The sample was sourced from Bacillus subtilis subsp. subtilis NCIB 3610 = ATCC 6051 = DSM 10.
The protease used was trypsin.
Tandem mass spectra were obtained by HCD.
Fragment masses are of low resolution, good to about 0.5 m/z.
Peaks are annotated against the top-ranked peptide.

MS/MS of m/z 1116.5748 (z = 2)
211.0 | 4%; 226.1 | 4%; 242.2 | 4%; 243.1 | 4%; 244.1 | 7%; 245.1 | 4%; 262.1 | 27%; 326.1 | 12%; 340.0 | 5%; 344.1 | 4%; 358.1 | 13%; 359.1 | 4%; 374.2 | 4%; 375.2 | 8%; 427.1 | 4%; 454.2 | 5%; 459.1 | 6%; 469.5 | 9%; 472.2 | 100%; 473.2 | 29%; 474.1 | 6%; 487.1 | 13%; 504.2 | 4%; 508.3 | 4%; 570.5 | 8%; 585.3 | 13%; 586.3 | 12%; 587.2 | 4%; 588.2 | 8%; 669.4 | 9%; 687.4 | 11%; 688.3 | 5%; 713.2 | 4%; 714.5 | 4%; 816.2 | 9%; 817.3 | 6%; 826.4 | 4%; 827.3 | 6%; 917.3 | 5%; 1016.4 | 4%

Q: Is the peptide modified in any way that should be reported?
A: No, nothing to report.

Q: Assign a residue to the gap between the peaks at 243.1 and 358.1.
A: Measured gap 115.0 versus residue mass 115.0: a match to aspartate (D).

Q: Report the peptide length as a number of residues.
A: Peptide length = 20 residues.

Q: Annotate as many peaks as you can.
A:
mz,ion
472.2,y4
473.2,y4 13C
262.1,y2
358.1,b4
585.3,y5
487.1,b5
687.4,b7
669.4,b7-H2O
816.2,b8
588.2,b6
375.2,y3
244.1,y2-H2O
459.1,a5
817.3,b8 13C
917.3,b9
688.3,b7 13C
454.2,y4-H2O
340.0,b4-H2O
226.1,b3-NH3
1016.4,b10
713.2,y6
359.1,b4 13C
826.4,y7
243.1,b3

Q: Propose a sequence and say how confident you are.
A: GGKDETVETVENFLQIPIDK (firm, 99%)

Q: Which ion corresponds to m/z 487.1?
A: m/z 487.1 is assigned as b5, that is, the first 5 residues (GGKDE), charge 1+.